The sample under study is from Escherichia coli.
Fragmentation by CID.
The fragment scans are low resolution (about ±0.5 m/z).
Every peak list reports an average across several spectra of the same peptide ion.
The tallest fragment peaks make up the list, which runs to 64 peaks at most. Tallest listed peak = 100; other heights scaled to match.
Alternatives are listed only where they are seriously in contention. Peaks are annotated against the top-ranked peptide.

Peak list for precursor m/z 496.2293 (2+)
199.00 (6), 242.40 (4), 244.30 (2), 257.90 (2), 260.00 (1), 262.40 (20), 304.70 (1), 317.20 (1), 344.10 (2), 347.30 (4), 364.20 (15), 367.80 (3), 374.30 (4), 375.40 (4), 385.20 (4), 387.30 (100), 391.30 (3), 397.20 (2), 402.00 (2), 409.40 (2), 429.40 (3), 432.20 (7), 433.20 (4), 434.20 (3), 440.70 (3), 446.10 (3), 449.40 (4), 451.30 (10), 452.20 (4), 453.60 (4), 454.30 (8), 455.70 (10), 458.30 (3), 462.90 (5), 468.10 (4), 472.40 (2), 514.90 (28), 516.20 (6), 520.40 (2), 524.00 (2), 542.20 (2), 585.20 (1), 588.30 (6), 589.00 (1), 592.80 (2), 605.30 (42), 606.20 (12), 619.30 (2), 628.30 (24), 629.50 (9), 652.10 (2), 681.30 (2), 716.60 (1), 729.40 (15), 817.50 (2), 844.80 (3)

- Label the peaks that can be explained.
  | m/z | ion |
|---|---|
| 387.30 | y3 +PDR |
| 628.30 | y5 +LQ |
| 729.40 | y6 +T |
| 364.20 | b3 +M[+15.9949]DT |
| 605.30 | b5 +LQ |
| 817.50 | b7 +PD |
| 588.30 | b5-NH3 |
| 606.20 | b5 isotope |

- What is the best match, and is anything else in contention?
  * M[+15.9949]DTLQPDR 0.99

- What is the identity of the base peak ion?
  The signal at m/z 387.30 corresponds to y3, namely the last 3 residues (PDR), charge 1+.

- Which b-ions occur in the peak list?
  b3, b5 and b7.

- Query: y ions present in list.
  y3, y5 and y6.

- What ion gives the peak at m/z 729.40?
  You are looking at y6 at m/z 729.40, which corresponds to the last 6 residues (TLQPDR), charge 1+.